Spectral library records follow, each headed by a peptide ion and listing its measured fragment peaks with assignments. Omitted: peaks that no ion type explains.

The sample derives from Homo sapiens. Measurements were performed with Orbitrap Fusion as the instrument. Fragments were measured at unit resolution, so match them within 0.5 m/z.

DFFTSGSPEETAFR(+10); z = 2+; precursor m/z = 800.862
m=185.10 i=441 (y1),
m=235.06 i=1000 (a2),
m=263.11 i=615 (b2),
m=410.19 i=188 (b3),
m=430.24 i=161 (y7(2+)),
m=493.24 i=138 (b4-H2O or y9-H2O(2+)),
m=504.27 i=202 (y4),
m=633.30 i=141 (y5),
m=859.38 i=904 (y7),
m=860.41 i=397 (y7 13C),
m=946.41 i=335 (y8),
m=947.44 i=179 (y8 13C),
m=1003.39 i=770 (y9),
m=1004.40 i=280 (y9 13C),
m=1090.44 i=842 (y10),
m=1091.44 i=475 (y10 13C),
m=1191.44 i=859 (y11),
m=1192.42 i=455 (y11 13C),
m=1198.59 i=174 (b11)
Conf.: high

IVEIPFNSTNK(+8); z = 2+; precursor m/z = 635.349
m=120.11 i=80 (imm. F),
m=137.11 i=79 (y1-H2O),
m=185.14 i=784 (a2),
m=213.10 i=636 (b2),
m=314.13 i=79 (a3),
m=342.20 i=415 (b3),
m=408.31 i=131 (y7(2+)),
m=457.17 i=116 (y4),
m=571.28 i=94 (y5),
m=798.31 i=153 (y7-NH3),
m=815.36 i=1000 (y7),
m=816.35 i=324 (y7 13C),
m=928.38 i=137 (y8),
m=1039.43 i=72 (y9-H2O),
m=1057.45 i=191 (y9),
m=1058.45 i=109 (y9 13C)
Conf.: high

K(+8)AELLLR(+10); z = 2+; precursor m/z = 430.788
m=167.05 i=125 (y1-H2O),
m=185.15 i=671 (y1),
m=190.08 i=160 (b2-H2O),
m=280.20 i=150 (y2-H2O),
m=298.20 i=135 (y2),
m=411.26 i=164 (y3),
m=421.91 i=85 (p-H2O(2+)),
m=524.32 i=370 (y4),
m=635.38 i=139 (y5-H2O),
m=653.40 i=501 (y5),
m=654.41 i=163 (y5 13C),
m=724.42 i=1000 (y6),
m=725.41 i=423 (y6 13C)
Conf.: high